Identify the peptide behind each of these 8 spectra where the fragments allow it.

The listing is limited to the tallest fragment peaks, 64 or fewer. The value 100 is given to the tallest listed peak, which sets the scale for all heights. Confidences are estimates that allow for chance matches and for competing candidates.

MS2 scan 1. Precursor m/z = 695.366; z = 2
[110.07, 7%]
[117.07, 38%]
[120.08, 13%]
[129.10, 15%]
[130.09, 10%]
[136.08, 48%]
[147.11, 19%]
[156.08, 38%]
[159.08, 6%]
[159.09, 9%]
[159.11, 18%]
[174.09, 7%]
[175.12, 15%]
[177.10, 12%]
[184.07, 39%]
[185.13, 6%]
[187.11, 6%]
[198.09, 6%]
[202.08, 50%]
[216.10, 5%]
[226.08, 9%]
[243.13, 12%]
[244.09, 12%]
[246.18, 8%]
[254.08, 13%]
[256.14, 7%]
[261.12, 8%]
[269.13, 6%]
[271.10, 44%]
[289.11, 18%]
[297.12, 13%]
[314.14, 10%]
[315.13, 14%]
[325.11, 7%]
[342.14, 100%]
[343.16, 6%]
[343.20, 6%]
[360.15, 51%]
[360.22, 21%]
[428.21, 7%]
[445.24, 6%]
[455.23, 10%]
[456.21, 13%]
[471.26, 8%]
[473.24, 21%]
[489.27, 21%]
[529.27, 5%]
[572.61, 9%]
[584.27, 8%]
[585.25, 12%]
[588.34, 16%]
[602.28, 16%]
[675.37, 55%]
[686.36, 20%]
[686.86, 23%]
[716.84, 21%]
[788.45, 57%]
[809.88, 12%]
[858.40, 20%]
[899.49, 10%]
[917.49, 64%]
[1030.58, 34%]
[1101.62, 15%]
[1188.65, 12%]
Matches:
  [Carbamidomethyl]-SGSALELSVENVK (moderate, 75%)
Interpreted peaks:
117.07 → a1
129.10 → y1-H2O
130.09 → y1-NH3
147.11 → y1
159.08 → internal SA
159.11 → internal SV-CO
174.09 → a2
184.07 → b2-H2O
185.13 → internal AL
187.11 → internal SV
198.09 → internal GSA-H2O
202.08 → b2
216.10 → internal GSA
226.08 → internal EN-H2O
243.13 → internal LE
244.09 → internal EN
246.18 → y2
261.12 → a3
271.10 → b3-H2O
289.11 → b3
342.14 → b4-H2O
343.20 → y3-NH3
360.15 → b4
360.22 → y3
445.24 → a5
455.23 → b5-H2O
471.26 → y4-H2O
473.24 → b5
489.27 → y4
584.27 → b6-H2O
588.34 → y5
602.28 → b6
675.37 → y6
686.36 → prec-H2O++
686.86 → prec-H2O++ isotope
788.45 → y7
899.49 → y8-H2O
917.49 → y8
1030.58 → y9
1101.62 → y10
1188.65 → y11

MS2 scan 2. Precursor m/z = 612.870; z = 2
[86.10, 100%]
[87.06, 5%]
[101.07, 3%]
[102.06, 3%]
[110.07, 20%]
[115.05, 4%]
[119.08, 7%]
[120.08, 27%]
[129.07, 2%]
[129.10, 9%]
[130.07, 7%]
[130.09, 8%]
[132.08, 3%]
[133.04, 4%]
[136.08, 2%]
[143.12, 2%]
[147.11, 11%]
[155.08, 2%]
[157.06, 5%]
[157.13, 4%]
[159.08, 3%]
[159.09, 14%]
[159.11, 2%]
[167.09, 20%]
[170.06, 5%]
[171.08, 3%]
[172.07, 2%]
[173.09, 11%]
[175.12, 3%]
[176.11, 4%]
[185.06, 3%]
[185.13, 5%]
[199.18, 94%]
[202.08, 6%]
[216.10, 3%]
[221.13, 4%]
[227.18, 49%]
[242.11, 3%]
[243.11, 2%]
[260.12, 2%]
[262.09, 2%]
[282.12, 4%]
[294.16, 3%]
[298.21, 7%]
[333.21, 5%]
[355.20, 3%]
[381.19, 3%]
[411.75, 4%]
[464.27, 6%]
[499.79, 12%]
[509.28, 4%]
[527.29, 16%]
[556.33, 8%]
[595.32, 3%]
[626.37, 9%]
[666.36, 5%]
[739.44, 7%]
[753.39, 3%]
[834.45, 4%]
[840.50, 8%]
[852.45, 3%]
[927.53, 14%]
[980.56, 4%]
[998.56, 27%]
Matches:
  LLASTLVH[Carbamidomethyl]SVK (strong, 90%)
Interpreted peaks:
86.10 → imm L/I
110.07 → imm H
129.10 → y1-H2O
130.09 → y1-NH3
147.11 → y1
157.13 → internal LA-CO
159.08 → internal AS
185.13 → internal LA
199.18 → a2
227.18 → b2
242.11 → internal AST-H2O
260.12 → internal AST
282.12 → internal H[Carbamidomethyl]S
294.16 → internal VH[Carbamidomethyl]
298.21 → b3
333.21 → y3
381.19 → internal VH[Carbamidomethyl]S
411.75 → y7-H2O++
464.27 → y8++
499.79 → y9++
509.28 → y4-H2O
527.29 → y4
556.33 → y10++
626.37 → y5
739.44 → y6
840.50 → y7
927.53 → y8
980.56 → y9-H2O
998.56 → y9

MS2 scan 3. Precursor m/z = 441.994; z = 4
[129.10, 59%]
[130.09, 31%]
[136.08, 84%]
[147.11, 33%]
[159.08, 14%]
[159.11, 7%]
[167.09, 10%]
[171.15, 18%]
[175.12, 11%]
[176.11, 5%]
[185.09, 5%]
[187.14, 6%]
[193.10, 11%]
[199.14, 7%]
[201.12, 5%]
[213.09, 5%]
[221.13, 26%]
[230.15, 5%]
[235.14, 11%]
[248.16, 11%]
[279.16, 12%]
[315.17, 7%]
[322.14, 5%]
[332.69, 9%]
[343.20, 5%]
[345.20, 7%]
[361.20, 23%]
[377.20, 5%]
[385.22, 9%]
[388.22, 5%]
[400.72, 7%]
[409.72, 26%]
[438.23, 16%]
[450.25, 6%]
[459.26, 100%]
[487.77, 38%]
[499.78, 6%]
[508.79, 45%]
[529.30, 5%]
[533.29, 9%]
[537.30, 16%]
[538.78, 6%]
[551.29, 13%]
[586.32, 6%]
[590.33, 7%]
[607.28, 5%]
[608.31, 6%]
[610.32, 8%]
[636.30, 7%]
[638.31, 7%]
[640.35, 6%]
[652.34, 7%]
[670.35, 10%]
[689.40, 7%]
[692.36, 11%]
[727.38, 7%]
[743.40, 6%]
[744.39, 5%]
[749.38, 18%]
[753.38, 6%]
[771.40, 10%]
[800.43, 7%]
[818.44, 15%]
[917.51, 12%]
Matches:
  [Carbamidomethyl]-LKETGYVVERPSTTK (weak, 50%)
  LKE[Carbamidomethyl]TGYVVERPSTTK (very weak, 10%)
  LK[Carbamidomethyl]ETGYVVERPSTTK (very weak, 10%)
The site of the modification is ambiguous.
Interpreted peaks (first sequence):
129.10 → y1-H2O
130.09 → y1-NH3
136.08 → imm Y
147.11 → y1
159.08 → internal TG
171.15 → internal VV-CO
185.09 → internal PS
199.14 → internal VV
230.15 → y2-H2O
248.16 → y2
322.14 → internal TGY
345.20 → y6++
385.22 → internal VER
400.72 → y7-H2O++
409.72 → y7++
450.25 → y8-H2O++
459.26 → y8++
499.78 → y9-H2O++
508.79 → y9++
529.30 → b4
533.29 → y5
586.32 → b5
590.33 → y10++
610.32 → y11-NH3++
689.40 → y6
749.38 → b6
800.43 → y7-H2O
818.44 → y7
917.51 → y8

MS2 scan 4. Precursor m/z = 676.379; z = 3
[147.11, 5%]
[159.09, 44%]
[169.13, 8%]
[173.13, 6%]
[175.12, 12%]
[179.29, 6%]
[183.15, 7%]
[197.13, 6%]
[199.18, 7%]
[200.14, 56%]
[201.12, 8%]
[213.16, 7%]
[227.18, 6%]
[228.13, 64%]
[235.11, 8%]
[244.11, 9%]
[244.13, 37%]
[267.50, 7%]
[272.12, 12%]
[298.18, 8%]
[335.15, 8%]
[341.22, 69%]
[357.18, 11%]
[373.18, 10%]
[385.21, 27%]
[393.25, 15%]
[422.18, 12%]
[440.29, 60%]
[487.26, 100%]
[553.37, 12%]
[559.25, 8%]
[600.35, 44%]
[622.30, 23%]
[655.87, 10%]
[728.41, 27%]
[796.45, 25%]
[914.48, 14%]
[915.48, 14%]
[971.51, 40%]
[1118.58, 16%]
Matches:
  [Carbamidomethyl]-AVIVIQDIFGWQLPNTR (weak, 40%)
Interpreted peaks:
159.09 → imm W
175.12 → y1
200.14 → a2
213.16 → internal VI
228.13 → b2
244.11 → internal GW
244.13 → y4++
341.22 → b3
357.18 → internal IQD
373.18 → y3-NH3
440.29 → b4
487.26 → y4
553.37 → b5
600.35 → y5
728.41 → y6
796.45 → b7
914.48 → y7
915.48 → y7 isotope
971.51 → y8
1118.58 → y9

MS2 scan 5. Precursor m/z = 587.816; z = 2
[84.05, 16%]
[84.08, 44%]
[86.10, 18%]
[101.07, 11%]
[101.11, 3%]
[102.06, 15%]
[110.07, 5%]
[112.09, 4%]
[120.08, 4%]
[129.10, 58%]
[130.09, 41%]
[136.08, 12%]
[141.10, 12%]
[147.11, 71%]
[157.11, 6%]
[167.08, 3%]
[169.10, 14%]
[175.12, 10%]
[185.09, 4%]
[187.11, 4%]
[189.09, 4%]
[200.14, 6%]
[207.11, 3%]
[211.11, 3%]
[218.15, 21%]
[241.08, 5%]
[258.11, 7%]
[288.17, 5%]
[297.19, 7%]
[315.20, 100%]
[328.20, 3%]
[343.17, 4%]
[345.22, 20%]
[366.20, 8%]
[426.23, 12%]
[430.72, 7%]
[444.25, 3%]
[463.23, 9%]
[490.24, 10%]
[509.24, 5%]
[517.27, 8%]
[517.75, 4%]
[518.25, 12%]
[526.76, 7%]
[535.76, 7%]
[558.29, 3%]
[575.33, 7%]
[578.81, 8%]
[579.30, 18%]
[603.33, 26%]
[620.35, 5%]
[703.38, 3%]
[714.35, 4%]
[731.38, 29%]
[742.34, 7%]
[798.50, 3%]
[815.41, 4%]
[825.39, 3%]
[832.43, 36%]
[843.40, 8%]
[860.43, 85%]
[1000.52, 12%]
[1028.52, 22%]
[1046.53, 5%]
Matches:
  RE[Carbamidomethyl]FIQEPAK (moderate, 70%)
Interpreted peaks:
84.05 → imm E-H2O
84.08 → imm K-NH3
86.10 → imm L/I
101.07 → imm Q
101.11 → imm K
102.06 → imm E
112.09 → imm R-NH3
120.08 → imm F
129.10 → y1-H2O
130.09 → y1-NH3
141.10 → internal PA-CO
147.11 → y1
169.10 → internal PA
200.14 → y2-H2O
218.15 → y2
258.11 → internal QE
297.19 → y3-H2O
315.20 → y3
343.17 → b2
366.20 → b5++
426.23 → y4-H2O
430.72 → b6++
444.25 → y4
490.24 → b3
575.33 → a4
578.81 → prec-H2O++
579.30 → prec-NH3++
603.33 → b4
703.38 → a5
714.35 → b5-NH3
731.38 → b5
832.43 → a6
843.40 → b6-NH3
860.43 → b6
1000.52 → a8
1028.52 → b8

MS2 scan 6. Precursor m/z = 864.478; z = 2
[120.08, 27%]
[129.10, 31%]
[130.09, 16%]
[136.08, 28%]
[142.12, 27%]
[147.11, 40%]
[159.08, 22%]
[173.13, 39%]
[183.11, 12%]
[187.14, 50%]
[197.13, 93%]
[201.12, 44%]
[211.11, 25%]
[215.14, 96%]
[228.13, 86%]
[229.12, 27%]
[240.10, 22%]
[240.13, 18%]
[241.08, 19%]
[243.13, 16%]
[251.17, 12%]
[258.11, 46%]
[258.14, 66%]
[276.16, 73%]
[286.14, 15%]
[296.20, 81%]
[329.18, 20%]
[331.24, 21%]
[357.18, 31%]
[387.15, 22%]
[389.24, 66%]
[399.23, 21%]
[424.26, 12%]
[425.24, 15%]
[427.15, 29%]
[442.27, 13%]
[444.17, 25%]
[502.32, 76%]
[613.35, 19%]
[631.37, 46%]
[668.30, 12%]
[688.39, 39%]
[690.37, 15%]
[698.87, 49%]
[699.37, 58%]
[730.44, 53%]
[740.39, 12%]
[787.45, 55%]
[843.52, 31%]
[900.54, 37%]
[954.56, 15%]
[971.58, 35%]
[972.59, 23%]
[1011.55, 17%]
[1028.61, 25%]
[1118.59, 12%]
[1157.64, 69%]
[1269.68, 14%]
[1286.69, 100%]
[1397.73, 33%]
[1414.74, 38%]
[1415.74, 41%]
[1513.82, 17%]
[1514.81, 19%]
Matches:
  LTVQEE[Carbamidomethyl]QIVELIEK (moderate, 70%)
Interpreted peaks:
129.10 → y1-H2O
130.09 → y1-NH3
147.11 → y1
173.13 → internal TV-CO
183.11 → internal TV-H2O
187.14 → a2
197.13 → b2-H2O
201.12 → internal TV
211.11 → internal VE-H2O
215.14 → b2
228.13 → internal VQ
229.12 → internal VE
240.10 → internal QE-H2O
243.13 → internal EL
258.11 → internal QE
258.14 → y2-H2O
276.16 → y2
296.20 → b3-H2O
329.18 → internal TVQ
357.18 → internal VQE
389.24 → y3
424.26 → b4-H2O
425.24 → b4-NH3
442.27 → b4
444.17 → internal QEE[Carbamidomethyl]
502.32 → y4
613.35 → y5-H2O
631.37 → y5
698.87 → y11-H2O++
699.37 → y11-H2O++ isotope
730.44 → y6
843.52 → y7
954.56 → y8-NH3
971.58 → y8
1157.64 → y9
1286.69 → y10
1397.73 → y11-NH3
1414.74 → y11
1415.74 → y11 isotope
1513.82 → y12

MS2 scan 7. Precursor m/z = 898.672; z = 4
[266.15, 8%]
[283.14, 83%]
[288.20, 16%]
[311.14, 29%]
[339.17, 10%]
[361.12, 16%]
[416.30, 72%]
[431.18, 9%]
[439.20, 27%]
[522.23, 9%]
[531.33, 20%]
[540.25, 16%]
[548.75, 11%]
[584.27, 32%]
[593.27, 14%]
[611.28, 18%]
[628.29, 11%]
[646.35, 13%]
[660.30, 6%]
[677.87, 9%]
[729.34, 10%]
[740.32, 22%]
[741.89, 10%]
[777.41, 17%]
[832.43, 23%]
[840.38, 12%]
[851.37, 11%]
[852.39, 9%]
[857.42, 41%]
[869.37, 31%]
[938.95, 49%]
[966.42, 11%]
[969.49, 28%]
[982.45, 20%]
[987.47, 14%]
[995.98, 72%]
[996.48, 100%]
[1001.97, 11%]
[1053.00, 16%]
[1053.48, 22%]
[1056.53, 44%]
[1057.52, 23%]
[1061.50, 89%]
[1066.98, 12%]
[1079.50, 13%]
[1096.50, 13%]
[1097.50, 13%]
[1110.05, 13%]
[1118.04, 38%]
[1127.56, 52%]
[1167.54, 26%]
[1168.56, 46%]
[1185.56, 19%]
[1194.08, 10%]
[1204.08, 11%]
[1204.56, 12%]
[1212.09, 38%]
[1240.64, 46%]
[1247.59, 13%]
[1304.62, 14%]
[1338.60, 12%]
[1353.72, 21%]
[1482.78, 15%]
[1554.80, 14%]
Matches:
  FYQTAEELNASTLMNYC[Carbamidomethyl]AEIIASHWDDLRK as its M+2 isotope (very strong, 98%)
Interpreted peaks:
283.14 → a2
311.14 → b2
361.12 → internal C[Carbamidomethyl]AE
416.30 → y3
431.18 → internal TAEE
439.20 → b3
522.23 → b4-H2O
531.33 → y4
540.25 → b4
593.27 → b5-H2O
611.28 → b5
646.35 → y5
740.32 → b6
741.89 → y12++
777.41 → y13++
832.43 → y6
851.37 → b7-H2O
857.42 → y14++
869.37 → b7
938.95 → y15++
969.49 → y7
982.45 → b8
987.47 → y16-NH3++
995.98 → y16++
996.48 → y16++ isotope
1053.00 → y17-NH3++
1056.53 → y8
1061.50 → y17++
1096.50 → b9
1097.50 → b9 isotope
1118.04 → y18++
1127.56 → y9
1167.54 → b10
1168.56 → y19++
1212.09 → y20++
1240.64 → y10
1247.59 → y21++
1304.62 → y22++
1338.60 → b12-NH3
1353.72 → y11
1482.78 → y12

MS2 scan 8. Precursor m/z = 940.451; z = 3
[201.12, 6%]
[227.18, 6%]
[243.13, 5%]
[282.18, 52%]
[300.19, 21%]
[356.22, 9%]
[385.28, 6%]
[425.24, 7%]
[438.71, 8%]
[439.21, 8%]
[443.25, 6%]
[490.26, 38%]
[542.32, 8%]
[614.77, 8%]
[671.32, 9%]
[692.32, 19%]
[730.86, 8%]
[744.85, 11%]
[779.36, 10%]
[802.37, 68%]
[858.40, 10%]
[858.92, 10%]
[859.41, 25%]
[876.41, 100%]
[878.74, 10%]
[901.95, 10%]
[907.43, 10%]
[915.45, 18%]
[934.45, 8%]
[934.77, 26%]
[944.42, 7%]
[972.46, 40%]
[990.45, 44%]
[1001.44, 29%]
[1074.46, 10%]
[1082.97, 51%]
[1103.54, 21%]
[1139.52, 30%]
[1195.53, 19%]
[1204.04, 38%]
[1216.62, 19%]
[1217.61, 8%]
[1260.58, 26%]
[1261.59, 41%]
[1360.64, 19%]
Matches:
  VSLLEIYNEELFDLLNPSSDVSER with a calcium ion in place of two protons (+37.947 Da); the site is not settled (strong, 90%)
Interpreted peaks:
201.12 → internal SL
227.18 → internal LL
243.13 → internal LE
282.18 → b3-H2O
300.19 → b3
356.22 → internal LLE
438.71 → y8++
439.21 → y8++ isotope
443.25 → internal SLLE
490.26 → y4
542.32 → b5
692.32 → y6
730.86 → y13-H2O++
779.36 → y7
858.40 → y8-H2O
876.41 → y8
907.43 → y23+++
934.45 → prec-H2O+++
934.77 → prec-NH3+++
944.42 → y16++
990.45 → y9
1001.44 → y17++
1074.46 → y18-NH3++
1082.97 → y18++
1103.54 → y10
1139.52 → y19++
1195.53 → y20-NH3++
1204.04 → y20++
1216.62 → y11
1260.58 → y21++
1360.64 → y23++

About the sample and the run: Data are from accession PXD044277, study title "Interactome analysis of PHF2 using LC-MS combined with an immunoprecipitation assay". The sample comes from Homo sapiens. Experimental condition: strain: HepG2; material: cells; genotype: overexpression of Flag/SBP-tagged PHF2; extract: anti-Flag affinity pull-down; treatment: bait: Flag/SBP-PHF2. Digestion enzyme: trypsin. Measured on Q Exactive (HCD).